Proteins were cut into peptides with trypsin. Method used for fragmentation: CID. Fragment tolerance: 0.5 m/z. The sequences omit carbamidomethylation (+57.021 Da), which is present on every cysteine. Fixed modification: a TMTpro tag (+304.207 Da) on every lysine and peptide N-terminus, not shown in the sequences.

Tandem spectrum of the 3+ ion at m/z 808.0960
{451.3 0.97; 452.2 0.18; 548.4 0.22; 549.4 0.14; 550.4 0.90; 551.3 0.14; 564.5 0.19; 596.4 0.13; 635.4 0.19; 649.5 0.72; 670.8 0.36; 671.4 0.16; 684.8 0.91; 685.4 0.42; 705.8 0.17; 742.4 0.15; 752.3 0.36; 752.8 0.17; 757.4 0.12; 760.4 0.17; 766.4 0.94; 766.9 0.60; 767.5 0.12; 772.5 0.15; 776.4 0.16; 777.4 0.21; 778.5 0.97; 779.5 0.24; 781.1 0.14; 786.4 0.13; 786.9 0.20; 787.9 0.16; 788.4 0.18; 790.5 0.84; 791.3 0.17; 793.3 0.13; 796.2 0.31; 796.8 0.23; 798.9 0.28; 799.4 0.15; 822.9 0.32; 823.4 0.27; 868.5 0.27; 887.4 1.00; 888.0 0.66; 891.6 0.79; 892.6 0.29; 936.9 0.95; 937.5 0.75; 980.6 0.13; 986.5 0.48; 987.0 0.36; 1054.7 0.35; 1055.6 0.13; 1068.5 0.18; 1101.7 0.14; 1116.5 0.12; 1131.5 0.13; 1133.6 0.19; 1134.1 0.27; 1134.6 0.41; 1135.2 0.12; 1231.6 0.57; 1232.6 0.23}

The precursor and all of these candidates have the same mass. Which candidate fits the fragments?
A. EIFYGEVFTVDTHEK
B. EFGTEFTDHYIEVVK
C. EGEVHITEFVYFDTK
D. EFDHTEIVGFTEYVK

B fits best. Per candidate, the matched b and y ions number 3 for A, 17 for B, 2 for C and 5 for D.

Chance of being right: 99%
Assigned peaks:
- 451.3: y1
- 550.4: y2
- 649.5: y3
- 778.5: y4
- 891.6: y5
- 1054.7: y6
- 596.4: y7++
- 868.5: b5
- 1116.5: b7
- 1231.6: b8
- 684.8: b9++
- 766.4: b10++
- 822.9: b11++
- 887.4: b12++
- 936.9: b13++
- 986.5: b14++
- 757.4: b10-H2O++
- 452.2: y1 iso1
- 551.3: y2 iso1
- 779.5: y4 iso1
- 892.6: y5 iso1
- 1055.6: y6 iso1
- 1232.6: b8 iso1